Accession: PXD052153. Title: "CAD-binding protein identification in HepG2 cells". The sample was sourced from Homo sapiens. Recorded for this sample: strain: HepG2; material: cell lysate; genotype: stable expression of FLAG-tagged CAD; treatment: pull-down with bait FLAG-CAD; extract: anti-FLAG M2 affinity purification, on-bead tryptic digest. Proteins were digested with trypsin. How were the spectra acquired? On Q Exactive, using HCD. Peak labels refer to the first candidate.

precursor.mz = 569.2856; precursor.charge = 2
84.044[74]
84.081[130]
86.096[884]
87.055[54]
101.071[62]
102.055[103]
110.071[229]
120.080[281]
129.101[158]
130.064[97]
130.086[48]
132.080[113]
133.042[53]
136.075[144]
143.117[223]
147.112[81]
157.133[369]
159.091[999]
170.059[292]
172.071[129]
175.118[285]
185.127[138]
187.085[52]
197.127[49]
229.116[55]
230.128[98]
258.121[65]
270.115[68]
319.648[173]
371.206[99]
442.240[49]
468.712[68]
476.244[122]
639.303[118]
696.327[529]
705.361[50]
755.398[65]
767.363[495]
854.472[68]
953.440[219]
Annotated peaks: 86.096 imm(L/I) | 136.075 imm(Y) | 157.133 a2 | 159.091 imm(W) | 175.118 y1 | 185.127 b2 | 230.128 int. WA-CO | 258.121 int. WA | 371.206 b3 | 442.240 b4 | 468.712 y8-NH3^2+ | 476.244 y4 | 639.303 y5 | 696.327 y6 | 767.363 y7 | 953.440 y8
Leading candidate: ALWAGYSVDR
Certainty: high, 99%
Modified residues: none | Precursor error: -4.2 ppm | Bonds covered: 6 of 9 | Source protein: Multifunctional protein CAD (CAD, P27708) | Location: 816-825 | Species: Homo sapiens | Termini: one end was not made by the enzyme | Order not shown by the fragments: A1-L2, S7-D9